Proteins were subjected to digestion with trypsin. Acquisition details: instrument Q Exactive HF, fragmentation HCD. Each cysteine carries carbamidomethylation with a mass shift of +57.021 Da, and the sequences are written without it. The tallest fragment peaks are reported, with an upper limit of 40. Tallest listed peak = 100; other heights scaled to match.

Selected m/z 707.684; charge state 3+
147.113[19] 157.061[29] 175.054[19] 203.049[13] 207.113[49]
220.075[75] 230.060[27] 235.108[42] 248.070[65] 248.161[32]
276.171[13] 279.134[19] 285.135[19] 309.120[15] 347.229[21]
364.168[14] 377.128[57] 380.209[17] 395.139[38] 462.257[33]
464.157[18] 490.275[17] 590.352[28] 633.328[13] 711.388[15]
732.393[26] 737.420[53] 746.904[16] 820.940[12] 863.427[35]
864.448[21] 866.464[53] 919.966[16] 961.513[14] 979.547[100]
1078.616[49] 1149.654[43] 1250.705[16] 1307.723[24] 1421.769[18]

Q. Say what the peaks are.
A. 147.113 = y1, 248.161 = y2, 347.229 = y3, 462.257 = y4, 590.352 = y5, 737.420 = y6, 866.464 = y7, 979.547 = y8, 490.275 = y8++, 1078.616 = y9, 1149.654 = y10, 1250.705 = y11, 1307.723 = y12, 1421.769 = y13, 711.388 = y13++, 746.904 = y14++, 248.070 = b2, 395.139 = b3, 230.060 = b2-H2O, 377.128 = b3-H2O, 464.157 = b4-H2O, 220.075 = a2, 207.113 = internal-SF-CO, 235.108 = internal-SF, 276.171 = internal-FK

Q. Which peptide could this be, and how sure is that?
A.
- CSFSFANGTAVLEFKDVTK, secure, 99%

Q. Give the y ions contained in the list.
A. y1, y2, y3, y4, y5, y6, y7, y8, y9, y10, y11, y12, y13 and y14.